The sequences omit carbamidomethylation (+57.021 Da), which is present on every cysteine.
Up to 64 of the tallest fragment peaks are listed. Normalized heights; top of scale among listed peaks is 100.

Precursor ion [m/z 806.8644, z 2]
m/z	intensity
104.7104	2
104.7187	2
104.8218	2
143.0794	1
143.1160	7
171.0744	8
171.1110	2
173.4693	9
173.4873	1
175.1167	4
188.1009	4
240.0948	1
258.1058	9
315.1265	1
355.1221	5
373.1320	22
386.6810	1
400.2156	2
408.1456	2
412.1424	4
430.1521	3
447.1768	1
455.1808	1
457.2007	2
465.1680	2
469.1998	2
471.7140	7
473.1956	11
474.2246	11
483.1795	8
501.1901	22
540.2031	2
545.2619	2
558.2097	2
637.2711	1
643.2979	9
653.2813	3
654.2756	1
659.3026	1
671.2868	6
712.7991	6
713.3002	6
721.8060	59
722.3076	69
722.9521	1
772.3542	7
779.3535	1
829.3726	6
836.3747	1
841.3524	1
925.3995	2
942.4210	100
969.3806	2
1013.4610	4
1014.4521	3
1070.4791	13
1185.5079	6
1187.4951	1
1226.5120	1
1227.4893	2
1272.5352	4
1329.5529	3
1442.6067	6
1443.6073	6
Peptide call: GLP(ox)GSDGAP(ox)GP(ox)GGAP(ox)GER [likely, 75%]
What each peak is: y10 at 942.4210, y16^2+ M+1 at 722.3076, y16^2+ at 721.8060, int(P(ox)GSDGA) at 501.1901, int(P(ox)GSD) at 373.1320, y12 at 1070.4791, y4 at 474.2246, int(P(ox)GS) at 258.1058, a8 at 643.2979, int(P(ox)G) at 171.0744, y8 at 772.3542, a2 at 143.1160, y10^2+ at 471.7140, y16-NH3^2+ at 713.3002, y16 M+1 at 1443.6073, y16-H2O^2+ at 712.7991, y16 at 1442.6067, b8 at 671.2868, y9 at 829.3726, y13 at 1185.5079, y11 at 1013.4610, y14 at 1272.5352, y1 at 175.1167, b8-H2O at 653.2813, y15 at 1329.5529, int(P(ox)GSDG) at 430.1521, y4-NH3 at 457.2007, y10-NH3 at 925.3995, b2 at 171.1110, y5 at 545.2619, int(P(ox)GP(ox)GGA) at 469.1998, b10 at 841.3524, y7 at 659.3026, int(P(ox)G-CO) at 143.0794, int(P(ox)GS-H2O) at 240.0948

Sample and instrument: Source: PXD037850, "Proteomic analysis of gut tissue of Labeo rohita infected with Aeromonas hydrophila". Sampled organism(s): Labeo rohita. Sample conditions: material: intestine tissue; treatment: vehicle (PBS injection); time: 48 hours post infection. Peptides were generated by digestion with trypsin. These are HCD spectra acquired on Orbitrap Fusion.